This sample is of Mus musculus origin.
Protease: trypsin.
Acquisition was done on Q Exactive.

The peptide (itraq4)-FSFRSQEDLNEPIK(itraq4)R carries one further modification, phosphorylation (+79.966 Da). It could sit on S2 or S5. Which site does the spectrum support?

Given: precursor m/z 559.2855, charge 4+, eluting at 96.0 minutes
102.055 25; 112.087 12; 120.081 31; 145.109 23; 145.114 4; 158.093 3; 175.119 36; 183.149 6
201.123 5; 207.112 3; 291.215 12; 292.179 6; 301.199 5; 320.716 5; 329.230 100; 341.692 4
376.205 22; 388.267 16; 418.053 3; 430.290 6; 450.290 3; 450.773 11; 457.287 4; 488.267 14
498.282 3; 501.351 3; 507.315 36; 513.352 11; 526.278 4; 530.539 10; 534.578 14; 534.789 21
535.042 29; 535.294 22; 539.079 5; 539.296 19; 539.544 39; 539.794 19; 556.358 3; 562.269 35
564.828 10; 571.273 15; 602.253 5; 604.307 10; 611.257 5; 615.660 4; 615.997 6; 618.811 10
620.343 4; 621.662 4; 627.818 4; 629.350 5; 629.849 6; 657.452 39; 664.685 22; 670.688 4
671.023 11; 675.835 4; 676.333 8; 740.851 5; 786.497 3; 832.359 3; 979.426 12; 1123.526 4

The peptide is (itraq4)-FSFRS(ph)QEDLNEPIK(itraq4)R, with the modification on S5. Modification at S5 explains b4++ at 341.692 and b3+ at 526.278; modification at S2 does not.

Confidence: confident, 98%
Fragment assignments: 329.230 y4++, 657.452 y4+, 507.315 y7++, 175.119 y1+, 562.269 b8-H3PO4++, 120.081 imm. F, 535.042 prec-H3PO4++++ isotope, 102.055 imm. E, 145.109 tag ion, 535.294 prec-H3PO4++++ 2nd isotope, 376.205 b5-H3PO4++, 534.789 prec-H3PO4++++, 112.087 imm. R-NH3, 450.773 y6++, 564.828 y8++, 618.811 b9-H3PO4++, 629.849 y9++ isotope, 430.290 y2-NH3+, 292.179 b1+, 629.350 y9++, 611.257 b8++, 320.716 y4-NH3++, 602.253 b8-H2O++, 341.692 b4++, 675.835 b10-H3PO4++, 1123.526 b8-H3PO4+, 620.343 y9-H2O++, 526.278 b3+, 832.359 b5-NH3+, 786.497 y5+, 158.093 y1-NH3+, 498.282 a3+